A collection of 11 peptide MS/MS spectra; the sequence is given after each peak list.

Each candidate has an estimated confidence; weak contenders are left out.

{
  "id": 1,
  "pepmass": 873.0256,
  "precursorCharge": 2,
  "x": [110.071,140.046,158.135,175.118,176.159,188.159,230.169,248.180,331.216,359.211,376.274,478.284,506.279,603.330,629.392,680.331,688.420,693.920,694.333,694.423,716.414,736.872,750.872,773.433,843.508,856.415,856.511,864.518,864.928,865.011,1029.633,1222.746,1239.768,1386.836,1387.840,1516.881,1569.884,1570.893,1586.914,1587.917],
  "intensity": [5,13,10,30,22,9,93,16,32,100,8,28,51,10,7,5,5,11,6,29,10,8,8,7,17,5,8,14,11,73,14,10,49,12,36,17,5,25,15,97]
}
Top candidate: (+229.16)-EFPIGVQVNK(+229.16)R
Match confidence: 0.99
Peak labels: 175.118: y1, 1029.633: y7, 1239.768: y9, 1386.836: y10, 693.920: y10^2, 359.211: b1, 506.279: b2, 603.330: b3, 716.414: b4, 773.433: b5, 629.392: y3-NH3, 856.511: y5-NH3, 1222.746: y9-NH3, 331.216: a1, 478.284: a2, 688.420: a4, 864.518: precursor-NH3^2, 230.169: cleaved tag

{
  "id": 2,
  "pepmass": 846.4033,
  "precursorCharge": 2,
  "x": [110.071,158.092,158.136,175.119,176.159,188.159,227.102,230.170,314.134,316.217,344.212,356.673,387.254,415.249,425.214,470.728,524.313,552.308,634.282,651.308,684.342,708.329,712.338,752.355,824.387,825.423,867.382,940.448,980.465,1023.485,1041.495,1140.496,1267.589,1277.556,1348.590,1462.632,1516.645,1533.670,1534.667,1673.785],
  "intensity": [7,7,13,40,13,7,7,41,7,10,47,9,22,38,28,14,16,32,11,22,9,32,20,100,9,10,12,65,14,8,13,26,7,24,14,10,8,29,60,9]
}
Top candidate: (+229.16)-NAHC(+57.02)IDTPESYR
Match confidence: 0.99
Peak labels: 175.119: y1, 425.214: y3, 651.308: y5, 752.355: y6, 867.382: y7, 980.465: y8, 1140.496: y9, 1277.556: y10, 1348.590: y11, 344.212: b1, 415.249: b2, 552.308: b3, 712.338: b4, 825.423: b5, 940.448: b6, 470.728: b6^2, 1041.495: b7, 1267.589: b9, 158.092: y1-NH3, 634.282: y5-NH3, 1023.485: b7-H2O, 316.217: a1, 387.254: a2, 524.313: a3, 684.342: a4, 227.102: internal PE, 314.134: internal DTP, 110.071: imm H, 230.170: cleaved tag

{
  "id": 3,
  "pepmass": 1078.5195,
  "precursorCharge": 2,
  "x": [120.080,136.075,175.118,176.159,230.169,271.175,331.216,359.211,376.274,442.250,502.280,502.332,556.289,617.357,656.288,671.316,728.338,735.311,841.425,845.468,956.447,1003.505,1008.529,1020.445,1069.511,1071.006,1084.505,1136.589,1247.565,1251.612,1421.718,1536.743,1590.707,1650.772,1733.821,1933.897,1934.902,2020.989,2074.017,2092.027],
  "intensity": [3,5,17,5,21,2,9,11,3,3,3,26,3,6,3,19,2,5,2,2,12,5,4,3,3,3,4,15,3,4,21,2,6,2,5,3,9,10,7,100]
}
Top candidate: (+229.16)-EM(+15.99)NDGLDQYVEDLTIR
Match confidence: 0.99
Peak labels: 175.118: y1, 502.332: y4, 617.357: y5, 845.468: y7, 1008.529: y8, 1136.589: y9, 1251.612: y10, 1421.718: y12, 1536.743: y13, 1650.772: y14, 359.211: b1, 735.311: b4, 1020.445: b7, 271.175: y2-NH3, 1733.821: y15-CH4SO, 442.250: b2-CH4SO, 556.289: b3-CH4SO, 671.316: b4-CH4SO, 728.338: b5-CH4SO, 841.425: b6-CH4SO, 956.447: b7-CH4SO, 1084.505: b8-CH4SO, 1247.565: b9-CH4SO, 1590.707: b12-CH4SO, 331.216: a1, 1069.511: precursor-H2O^2, 136.075: imm Y, 230.169: cleaved tag

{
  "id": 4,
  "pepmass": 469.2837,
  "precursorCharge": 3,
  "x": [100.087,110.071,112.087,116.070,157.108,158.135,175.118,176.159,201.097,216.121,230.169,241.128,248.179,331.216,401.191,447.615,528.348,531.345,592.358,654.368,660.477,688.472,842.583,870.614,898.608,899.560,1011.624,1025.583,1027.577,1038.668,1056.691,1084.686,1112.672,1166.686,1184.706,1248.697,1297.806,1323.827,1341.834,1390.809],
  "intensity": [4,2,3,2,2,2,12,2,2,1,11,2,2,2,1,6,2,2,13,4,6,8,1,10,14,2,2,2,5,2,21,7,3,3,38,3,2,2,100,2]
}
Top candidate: (+229.16)-TK(+229.16)PIWM(+15.99)R
Match confidence: 0.98
Peak labels: 175.118: y1, 331.216: b1, 688.472: b2, 898.608: b4, 1084.686: b5, 157.108: y1-H2O, 654.368: y5-CH4SO, 1011.624: y6-CH4SO, 660.477: a2, 870.614: a4, 1056.691: a5, 112.087: imm R-NH3, 230.169: cleaved tag

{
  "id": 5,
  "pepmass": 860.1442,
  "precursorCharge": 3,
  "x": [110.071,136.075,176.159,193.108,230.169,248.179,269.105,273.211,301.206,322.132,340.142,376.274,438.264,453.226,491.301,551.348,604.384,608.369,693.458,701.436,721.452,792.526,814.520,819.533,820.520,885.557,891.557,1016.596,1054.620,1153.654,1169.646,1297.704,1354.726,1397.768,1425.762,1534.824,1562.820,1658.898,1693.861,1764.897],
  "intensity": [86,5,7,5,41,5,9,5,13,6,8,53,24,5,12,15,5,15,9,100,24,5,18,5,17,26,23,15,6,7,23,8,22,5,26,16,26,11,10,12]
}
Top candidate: (+229.16)-AHIGLVAYDQGAHMALPLDK(+229.16)
Match confidence: 0.99
Peak labels: 376.274: y1, 491.301: y2, 604.384: y3, 701.436: y4, 814.520: y5, 885.557: y6, 1016.596: y7, 1153.654: y8, 301.206: b1, 438.264: b2, 551.348: b3, 608.369: b4, 721.452: b5, 820.520: b6, 891.557: b7, 1054.620: b8, 1169.646: b9, 1297.704: b10, 1354.726: b11, 1425.762: b12, 1562.820: b13, 1693.861: b14, 1764.897: b15, 273.211: a1, 693.458: a5, 792.526: a6, 1397.768: a12, 1534.824: a13, 269.105: internal HM, 340.142: internal AHM, 453.226: internal HMAL, 110.071: imm H, 136.075: imm Y, 230.169: cleaved tag

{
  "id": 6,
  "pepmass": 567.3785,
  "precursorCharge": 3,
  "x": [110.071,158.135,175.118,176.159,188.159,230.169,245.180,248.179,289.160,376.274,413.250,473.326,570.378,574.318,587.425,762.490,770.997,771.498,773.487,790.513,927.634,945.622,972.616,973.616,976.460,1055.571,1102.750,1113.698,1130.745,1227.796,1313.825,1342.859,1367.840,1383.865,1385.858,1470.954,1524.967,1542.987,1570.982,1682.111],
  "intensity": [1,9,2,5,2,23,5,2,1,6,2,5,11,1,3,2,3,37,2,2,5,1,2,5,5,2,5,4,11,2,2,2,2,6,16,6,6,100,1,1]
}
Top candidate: (+229.16)-K(+229.16)GEK(+229.16)PPK(+229.16)
Match confidence: 0.99
Peak labels: 376.274: y1, 473.326: y2, 570.378: y3, 927.634: y4, 1113.698: y6, 587.425: b1, 773.487: b3, 1130.745: b4, 1227.796: b5, 1102.750: a4, 230.169: cleaved tag

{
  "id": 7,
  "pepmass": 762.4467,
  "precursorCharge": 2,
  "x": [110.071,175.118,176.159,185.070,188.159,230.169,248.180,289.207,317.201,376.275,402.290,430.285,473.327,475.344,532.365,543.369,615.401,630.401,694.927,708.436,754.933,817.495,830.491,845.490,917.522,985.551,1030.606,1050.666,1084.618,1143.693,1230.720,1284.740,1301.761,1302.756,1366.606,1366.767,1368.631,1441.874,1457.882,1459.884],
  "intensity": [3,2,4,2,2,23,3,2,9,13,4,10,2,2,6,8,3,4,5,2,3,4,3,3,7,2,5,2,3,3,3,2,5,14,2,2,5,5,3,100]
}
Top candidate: (+229.16)-SLLSTNM(+15.99)GVK(+229.16)
Match confidence: 0.99
Peak labels: 376.275: y1, 475.344: y2, 532.365: y3, 317.201: b1, 430.285: b2, 543.369: b3, 630.401: b4, 845.490: b6, 615.401: y4-CH4SO, 830.491: y6-CH4SO, 917.522: y7-CH4SO, 1030.606: y8-CH4SO, 1143.693: y9-CH4SO, 985.551: b8-CH4SO, 1084.618: b9-CH4SO, 289.207: a1, 402.290: a2, 817.495: a6, 230.169: cleaved tag

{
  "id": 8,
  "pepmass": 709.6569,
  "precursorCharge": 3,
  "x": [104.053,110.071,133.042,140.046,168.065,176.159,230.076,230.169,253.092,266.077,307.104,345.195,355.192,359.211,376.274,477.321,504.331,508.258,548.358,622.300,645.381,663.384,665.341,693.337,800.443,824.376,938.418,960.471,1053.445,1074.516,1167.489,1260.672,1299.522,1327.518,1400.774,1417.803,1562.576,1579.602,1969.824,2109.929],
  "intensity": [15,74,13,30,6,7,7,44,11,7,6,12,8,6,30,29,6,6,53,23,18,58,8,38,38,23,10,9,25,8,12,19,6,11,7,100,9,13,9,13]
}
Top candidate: (+229.16)-DYNAMNDNC(+57.02)HDATK(+229.16)
Match confidence: 0.99
Peak labels: 376.274: y1, 477.321: y2, 548.358: y3, 663.384: y4, 800.443: y5, 960.471: y6, 1074.516: y7, 345.195: b1, 508.258: b2, 622.300: b3, 693.337: b4, 824.376: b5, 938.418: b6, 1053.445: b7, 1167.489: b8, 1327.518: b9, 1579.602: b11, 1562.576: b11-NH3, 665.341: a4, 1299.522: a9, 230.076: internal ND, 253.092: internal HD, 104.053: imm M, 110.071: imm H, 133.042: imm C(cam), 230.169: cleaved tag

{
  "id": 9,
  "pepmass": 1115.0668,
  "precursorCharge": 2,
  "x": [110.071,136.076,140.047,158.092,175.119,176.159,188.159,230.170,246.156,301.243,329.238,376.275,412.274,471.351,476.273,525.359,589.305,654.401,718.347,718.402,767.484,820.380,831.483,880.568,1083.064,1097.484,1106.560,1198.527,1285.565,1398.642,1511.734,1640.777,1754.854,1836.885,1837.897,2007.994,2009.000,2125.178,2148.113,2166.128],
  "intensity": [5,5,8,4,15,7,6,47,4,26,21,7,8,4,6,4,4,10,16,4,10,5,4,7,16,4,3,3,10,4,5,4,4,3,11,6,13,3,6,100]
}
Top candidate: (+229.16)-VM(+15.99)IELLSTYTDENASAAR
Match confidence: 0.99
Peak labels: 175.119: y1, 246.156: y2, 589.305: y6, 718.347: y7, 1097.484: y10, 1198.527: y11, 1285.565: y12, 1398.642: y13, 1511.734: y14, 1640.777: y15, 329.238: b1, 476.273: b2, 718.402: b4, 831.483: b5, 158.092: y1-NH3, 1836.885: y17-CH4SO, 412.274: b2-CH4SO, 525.359: b3-CH4SO, 654.401: b4-CH4SO, 767.484: b5-CH4SO, 880.568: b6-CH4SO, 301.243: a1, 1083.064: precursor-CH4SO^2, 1106.560: precursor-NH3^2, 136.076: imm Y, 230.170: cleaved tag

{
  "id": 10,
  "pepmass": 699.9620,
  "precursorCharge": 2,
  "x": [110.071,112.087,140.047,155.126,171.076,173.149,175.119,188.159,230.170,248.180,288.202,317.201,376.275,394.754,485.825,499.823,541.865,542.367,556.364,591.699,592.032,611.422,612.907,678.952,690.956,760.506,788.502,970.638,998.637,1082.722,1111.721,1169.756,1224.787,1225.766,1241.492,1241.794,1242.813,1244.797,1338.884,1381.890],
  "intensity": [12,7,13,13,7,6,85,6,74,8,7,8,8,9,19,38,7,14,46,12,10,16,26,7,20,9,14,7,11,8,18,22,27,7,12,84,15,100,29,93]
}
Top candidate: (+229.16)-SNK(+229.16)PLLLR
Match confidence: 0.98
Peak labels: 175.119: y1, 288.202: y2, 611.422: y5, 1082.722: y7, 541.865: y7^2, 317.201: b1, 788.502: b3, 998.637: b5, 499.823: b5^2, 1111.721: b6, 556.364: b6^2, 612.907: b7^2, 760.506: a3, 970.638: a5, 690.956: precursor-H2O^2, 112.087: imm R-NH3, 230.170: cleaved tag

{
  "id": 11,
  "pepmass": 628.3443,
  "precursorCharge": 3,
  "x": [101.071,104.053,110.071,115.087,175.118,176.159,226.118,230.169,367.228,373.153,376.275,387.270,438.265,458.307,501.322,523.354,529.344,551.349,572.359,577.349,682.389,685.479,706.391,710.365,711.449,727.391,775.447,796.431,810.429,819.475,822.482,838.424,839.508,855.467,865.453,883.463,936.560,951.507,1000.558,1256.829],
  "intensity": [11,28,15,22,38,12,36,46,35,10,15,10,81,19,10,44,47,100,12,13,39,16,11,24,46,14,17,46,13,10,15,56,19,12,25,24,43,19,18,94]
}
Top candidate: (+229.16)-HAIMNSPQM(+15.99)VAALVR
Match confidence: 0.99
Peak labels: 175.118: y1, 387.270: y3, 458.307: y4, 529.344: y5, 775.447: y7, 1000.558: y9, 367.228: b1, 438.265: b2, 551.349: b3, 682.389: b4, 796.431: b5, 883.463: b6, 711.449: y7-CH4SO, 839.508: y8-CH4SO, 936.560: y9-CH4SO, 865.453: b6-H2O, 523.354: a3, 855.467: a6, 226.118: internal PQ, 373.153: internal PQM(+15.99), 101.071: imm Q, 104.053: imm M, 110.071: imm H, 230.169: cleaved tag

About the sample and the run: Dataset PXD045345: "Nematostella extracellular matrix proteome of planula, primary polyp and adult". The sample was sourced from Nematostella vectensis. The proteins were cleaved with trypsin. Acquisition was done on Q Exactive.